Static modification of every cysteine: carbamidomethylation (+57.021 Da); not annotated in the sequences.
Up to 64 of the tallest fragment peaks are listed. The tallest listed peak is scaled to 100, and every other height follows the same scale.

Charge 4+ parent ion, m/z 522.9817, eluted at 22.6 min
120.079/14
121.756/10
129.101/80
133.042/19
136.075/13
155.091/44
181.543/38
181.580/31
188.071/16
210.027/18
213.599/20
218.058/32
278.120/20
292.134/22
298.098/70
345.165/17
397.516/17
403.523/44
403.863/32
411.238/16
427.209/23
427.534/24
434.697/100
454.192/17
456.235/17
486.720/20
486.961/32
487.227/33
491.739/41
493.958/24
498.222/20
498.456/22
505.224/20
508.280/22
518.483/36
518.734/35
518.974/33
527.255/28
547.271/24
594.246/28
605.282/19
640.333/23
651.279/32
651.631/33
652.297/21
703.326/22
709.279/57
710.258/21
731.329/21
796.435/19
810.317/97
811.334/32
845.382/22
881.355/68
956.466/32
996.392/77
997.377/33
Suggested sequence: HCGVGGRGSPKDATDRCCV (very strong, 99%)
Molecular formula: C80H133N31O29S3
Error: -3.4 ppm
Bonds covered: 10 of 18
From protein: Phospholipase A2, membrane associated (PLA2G2A, P14555)
Protein positions: 47-65
Species: Homo sapiens
Observed mass: 2087.898 Da
Peak annotations:
- C(cam) immonium, 133.042
- int CG, 218.058
- y2+, 278.120
- b2+, 298.098
- b12+++, 403.523
- b13+++, 427.209
- b9++, 434.697
- b4+, 454.192
- parent-H2O++++, 518.483
- parent-NH3++++, 518.734
- b11++, 547.271
- y4+, 594.246
- y18+++, 651.279
- y5+, 709.279
- y6+, 810.317
- y7+, 881.355
- y8+, 996.392

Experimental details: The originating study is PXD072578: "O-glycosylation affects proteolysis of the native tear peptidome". The origin of the sample is Homo sapiens. Recorded for this sample: material: tear fluid; extract: endogenous peptides (10 kDa filtrate). Proteolytic digestion was not part of the sample preparation. How were the spectra acquired? On Orbitrap Eclipse, using HCD.